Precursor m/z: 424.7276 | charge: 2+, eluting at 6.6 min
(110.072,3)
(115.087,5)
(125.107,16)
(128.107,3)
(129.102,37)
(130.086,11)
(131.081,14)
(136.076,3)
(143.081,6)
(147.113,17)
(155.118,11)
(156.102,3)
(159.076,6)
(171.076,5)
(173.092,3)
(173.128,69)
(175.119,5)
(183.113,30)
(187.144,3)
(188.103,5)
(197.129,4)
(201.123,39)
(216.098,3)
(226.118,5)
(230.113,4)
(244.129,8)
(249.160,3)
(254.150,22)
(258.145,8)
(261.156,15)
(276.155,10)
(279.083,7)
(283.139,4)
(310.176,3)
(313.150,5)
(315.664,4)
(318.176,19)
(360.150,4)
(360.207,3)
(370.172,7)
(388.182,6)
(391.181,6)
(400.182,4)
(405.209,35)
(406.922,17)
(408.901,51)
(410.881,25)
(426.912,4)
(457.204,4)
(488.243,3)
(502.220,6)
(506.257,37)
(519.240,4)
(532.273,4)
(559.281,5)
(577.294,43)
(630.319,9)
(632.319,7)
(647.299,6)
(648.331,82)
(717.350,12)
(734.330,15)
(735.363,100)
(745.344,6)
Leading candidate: LSAATSGNK
Assignment confidence: high
Monoisotopic mass: 847.4399 Da
Precursor mass error: +0.8 ppm
Matched intensity: 70%
Bonds covered: 8 of 8
Observed mass: 847.441 Da
Fragment annotation:
(110.072,3) <none>
(115.087,5) <internal AA-CO>
(125.107,16) <none>
(128.107,3) <none>
(129.102,37) <y1-H2O>
(130.086,11) <y1-NH3>
(131.081,14) <internal SA-CO>
(136.076,3) <none>
(143.081,6) <internal AA>
(147.113,17) <y1>
(155.118,11) <none>
(156.102,3) <none>
(159.076,6) <internal SA>
(171.076,5) <none>
(173.092,3) <internal AT>
(173.128,69) <a2>
(175.119,5) <none>
(183.113,30) <b2-H2O>
(187.144,3) <none>
(188.103,5) <none>
(197.129,4) <none>
(201.123,39) <b2>
(216.098,3) <none>
(226.118,5) <none>
(230.113,4) <internal SAA>
(244.129,8) <y2-NH3>
(249.160,3) <none>
(254.150,22) <b3-H2O>
(258.145,8) <none>
(261.156,15) <y2>
(276.155,10) <none>
(279.083,7) <none>
(283.139,4) <none>
(310.176,3) <none>
(313.150,5) <none>
(315.664,4) <y7-H2O^2>
(318.176,19) <y3>
(360.150,4) <internal TSGN>
(360.207,3) <none>
(370.172,7) <none>
(388.182,6) <y4-NH3>
(391.181,6) <none>
(400.182,4) <none>
(405.209,35) <y4>
(406.922,17) <none>
(408.901,51) <none>
(410.881,25) <none>
(426.912,4) <none>
(457.204,4) <none>
(488.243,3) <y5-H2O>
(502.220,6) <none>
(506.257,37) <y5>
(519.240,4) <none>
(532.273,4) <none>
(559.281,5) <y6-H2O>
(577.294,43) <y6>
(630.319,9) <y7-H2O>
(632.319,7) <none>
(647.299,6) <none>
(648.331,82) <y7>
(717.350,12) <y8-H2O>
(734.330,15) <none>
(735.363,100) <y8>
(745.344,6) <none>

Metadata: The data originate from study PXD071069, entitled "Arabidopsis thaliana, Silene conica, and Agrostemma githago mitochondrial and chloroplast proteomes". Recorded for this sample: organism: Arabidopsis thaliana; strain: Col-0; material: purified chloroplasts from rosette leaves; time: about 9 weeks after sowing; medium: potting mix, short day (10 h light); extract: PreOmics iST lysis, S-trap tryptic digest. Digestion: trypsin. MS/MS on Q Exactive HF, fragmentation by HCD.